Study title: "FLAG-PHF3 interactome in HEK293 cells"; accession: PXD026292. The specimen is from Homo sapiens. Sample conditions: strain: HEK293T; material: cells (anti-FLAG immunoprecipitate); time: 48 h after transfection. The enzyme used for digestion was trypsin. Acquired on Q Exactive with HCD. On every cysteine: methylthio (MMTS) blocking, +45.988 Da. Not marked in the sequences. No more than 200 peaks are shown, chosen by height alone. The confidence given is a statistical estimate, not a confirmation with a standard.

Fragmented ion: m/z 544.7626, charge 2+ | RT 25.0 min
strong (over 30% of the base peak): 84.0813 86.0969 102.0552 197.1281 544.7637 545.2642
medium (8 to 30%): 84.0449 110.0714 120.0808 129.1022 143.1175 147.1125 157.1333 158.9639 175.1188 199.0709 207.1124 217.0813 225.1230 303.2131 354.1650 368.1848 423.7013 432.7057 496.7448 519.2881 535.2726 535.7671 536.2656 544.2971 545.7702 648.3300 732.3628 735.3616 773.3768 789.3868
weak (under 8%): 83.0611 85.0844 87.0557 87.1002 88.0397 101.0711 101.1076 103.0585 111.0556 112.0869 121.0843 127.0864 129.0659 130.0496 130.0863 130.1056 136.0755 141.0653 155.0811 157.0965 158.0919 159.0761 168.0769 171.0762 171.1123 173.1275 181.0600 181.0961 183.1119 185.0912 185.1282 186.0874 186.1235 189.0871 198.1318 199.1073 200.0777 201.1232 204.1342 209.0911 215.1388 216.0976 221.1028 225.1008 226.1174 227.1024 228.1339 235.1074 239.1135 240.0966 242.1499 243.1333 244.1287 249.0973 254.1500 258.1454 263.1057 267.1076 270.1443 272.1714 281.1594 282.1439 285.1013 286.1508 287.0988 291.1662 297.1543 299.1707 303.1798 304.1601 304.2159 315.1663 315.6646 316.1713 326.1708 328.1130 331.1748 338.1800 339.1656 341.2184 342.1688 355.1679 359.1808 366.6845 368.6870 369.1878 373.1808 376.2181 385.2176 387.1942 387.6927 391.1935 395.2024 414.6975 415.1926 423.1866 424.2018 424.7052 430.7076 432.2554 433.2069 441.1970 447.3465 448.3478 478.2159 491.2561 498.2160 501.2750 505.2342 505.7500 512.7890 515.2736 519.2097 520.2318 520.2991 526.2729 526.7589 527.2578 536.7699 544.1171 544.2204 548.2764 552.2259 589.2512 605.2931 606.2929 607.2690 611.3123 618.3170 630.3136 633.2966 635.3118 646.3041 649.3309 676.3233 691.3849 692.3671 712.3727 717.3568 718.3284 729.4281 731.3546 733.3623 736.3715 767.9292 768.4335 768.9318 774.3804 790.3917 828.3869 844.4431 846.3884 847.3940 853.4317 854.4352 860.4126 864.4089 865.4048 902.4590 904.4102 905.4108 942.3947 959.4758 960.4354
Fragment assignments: 84.0449 = a1; 84.0813 = immonium K-NH3; 85.0844 = immonium K-NH3 iso1; 86.0969 = immonium L/I; 87.1002 = immonium L/I iso1; 101.0711 = immonium Q; 101.1076 = immonium K; 102.0552 = immonium E; 103.0585 = immonium E iso1; 112.0869 = immonium R-NH3; 129.1022 = y1-H2O; 130.0863 = y1-NH3; 130.1056 = y1-H2O iso1; 147.1125 = y1; 197.1281 = a2; 198.1318 = a2 iso1; 207.1124 = b2-H2O; 225.1230 = b2; 303.2131 = y2; 304.2159 = y2 iso1; 326.1708 = a3; 354.1650 = b3; 355.1679 = b3 iso1; 359.1808 = y6-H2O^2; 368.1848 = y6^2; 368.6870 = y6^2 iso1; 369.1878 = y6^2 iso2; 373.1808 = internal SER; 423.1866 = b4-H2O; 423.7013 = y7-H2O^2; 424.2018 = y7-H2O^2 iso1; 424.7052 = y7-H2O^2 iso2; 432.2554 = y3; 432.7057 = y7^2; 433.2069 = y7^2 iso1; 441.1970 = b4; 501.2750 = y4-H2O; 519.2881 = y4; 544.7637 = precursor^2; 545.2642 = precursor^2 iso1; 545.7702 = precursor^2 iso2; 552.2259 = b5-H2O; 630.3136 = y5-H2O; 648.3300 = y5; 649.3309 = y5 iso1; 717.3568 = y6-H2O; 718.3284 = y6-NH3; 735.3616 = y6; 736.3715 = y6 iso1; 846.3884 = y7-H2O; 847.3940 = y7-H2O iso1; 864.4089 = y7; 865.4048 = y7 iso1; 959.4758 = y8-H2O
Sequences that fit:
#1 (-17.03)-QIESESERK (confidence 0.99)
Elemental formula: C44H73N13O19 | Precursor error: -3.6 ppm | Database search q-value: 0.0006 | Order not fixed by the main ion series: Q1-I2